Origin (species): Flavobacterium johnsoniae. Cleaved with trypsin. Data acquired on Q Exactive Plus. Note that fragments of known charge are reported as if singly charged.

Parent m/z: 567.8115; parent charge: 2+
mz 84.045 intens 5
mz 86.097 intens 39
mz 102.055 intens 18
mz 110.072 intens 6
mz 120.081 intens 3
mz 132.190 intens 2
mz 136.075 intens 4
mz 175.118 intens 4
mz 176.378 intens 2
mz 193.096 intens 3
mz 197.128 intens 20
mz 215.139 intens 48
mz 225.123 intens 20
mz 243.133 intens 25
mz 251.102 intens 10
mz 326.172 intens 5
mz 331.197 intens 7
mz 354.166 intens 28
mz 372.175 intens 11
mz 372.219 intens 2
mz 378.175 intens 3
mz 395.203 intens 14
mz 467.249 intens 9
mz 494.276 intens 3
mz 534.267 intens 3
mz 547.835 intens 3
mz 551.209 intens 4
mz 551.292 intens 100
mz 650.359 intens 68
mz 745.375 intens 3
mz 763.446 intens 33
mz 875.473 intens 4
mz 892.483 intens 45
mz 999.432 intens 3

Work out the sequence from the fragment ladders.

The precursor ion at m/z 567.8115 carries charge 2+, so its neutral mass is 1133.608 Da.

y ladder, starting at 19.018 for water plus a proton, read from the C-terminus:
y1 175.118: +156.100 = R
y3 395.203: +220.085 = a gap consistent with G + Y
y4 494.276: +99.073 = V
y5 551.292: +57.016 = G
y6 650.359: +99.067 = V
y7 763.446: +113.087 = L/I
y8 892.483: +129.037 = E
From the final y ion to the whole peptide (MH+): 242.13 = a gap consistent with E + L/I, or K + N

b series, N-terminal end first, starting from the mass of a proton (1.007):
b2 243.133: +242.126 = a gap consistent with E + L/I, or K + N
b3 372.175: +129.042 = E

From these steps alone: <gap 242.126>ELVGV<gap 220.085>R. Any L could be I.

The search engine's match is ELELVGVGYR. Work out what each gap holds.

EL weighs 242.127, for the gap of 242.126.
GY weighs 220.085, for the gap of 220.085.
Calculated mass 1133.608 Da; observed 1133.608 Da.

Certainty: 99%
Fragment matches:
mz,ion
551.292,y5
650.359,y6
215.139,a2
892.483,y8
86.097,Imm-L/I
763.446,y7
354.166,b3-18
243.133,b2
225.123,b2-18
102.055,a1
395.203,y3
372.175,b3
467.249,b4-18
84.045,Imm-E-18
136.075,Imm-Y
175.118,y1
378.175,y3-17
494.276,y4
534.267,y5-17